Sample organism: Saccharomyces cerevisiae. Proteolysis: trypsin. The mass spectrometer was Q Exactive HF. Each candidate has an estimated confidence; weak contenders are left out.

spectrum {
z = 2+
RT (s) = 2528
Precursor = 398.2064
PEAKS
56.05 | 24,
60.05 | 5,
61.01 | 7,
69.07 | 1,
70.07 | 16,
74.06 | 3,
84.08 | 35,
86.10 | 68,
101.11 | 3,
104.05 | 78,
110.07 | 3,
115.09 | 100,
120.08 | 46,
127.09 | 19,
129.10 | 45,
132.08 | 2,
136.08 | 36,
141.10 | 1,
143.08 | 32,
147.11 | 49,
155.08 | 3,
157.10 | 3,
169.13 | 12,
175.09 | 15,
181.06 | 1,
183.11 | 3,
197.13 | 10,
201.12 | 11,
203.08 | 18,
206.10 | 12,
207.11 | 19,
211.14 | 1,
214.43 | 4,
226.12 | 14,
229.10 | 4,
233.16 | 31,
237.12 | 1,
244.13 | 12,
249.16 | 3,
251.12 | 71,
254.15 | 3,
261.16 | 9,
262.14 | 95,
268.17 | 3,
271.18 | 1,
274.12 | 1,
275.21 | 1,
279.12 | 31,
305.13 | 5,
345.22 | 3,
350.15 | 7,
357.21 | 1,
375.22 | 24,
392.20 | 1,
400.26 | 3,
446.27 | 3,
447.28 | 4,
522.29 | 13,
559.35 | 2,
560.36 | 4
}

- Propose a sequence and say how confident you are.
  AAMFIDK 0.95

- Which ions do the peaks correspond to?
  y1 at 147.11 | y2 at 262.14 | y3 at 375.22 | y4 at 522.29 | b2 at 143.08 | b3 at 274.12 | y1-H2O at 129.10 | y2-H2O at 244.13 | y3-H2O at 357.21 | a2 at 115.09 | int AM-CO at 175.09 | int AM at 203.08 | int FI-CO at 233.16 | int MF-CO at 251.12 | int FI at 261.16 | int MF at 279.12 | int AMF at 350.15 | int MFI at 392.20 | K-NH3 immonium at 84.08 | L/I immonium at 86.10 | K immonium at 101.11 | M immonium at 104.05 | F immonium at 120.08

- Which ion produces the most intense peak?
  m/z 115.09, ion a2, the first 2 residues (AA), charge 1+, minus CO.

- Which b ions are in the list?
  b2 and b3.

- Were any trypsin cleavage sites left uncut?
  Missed sites: 0.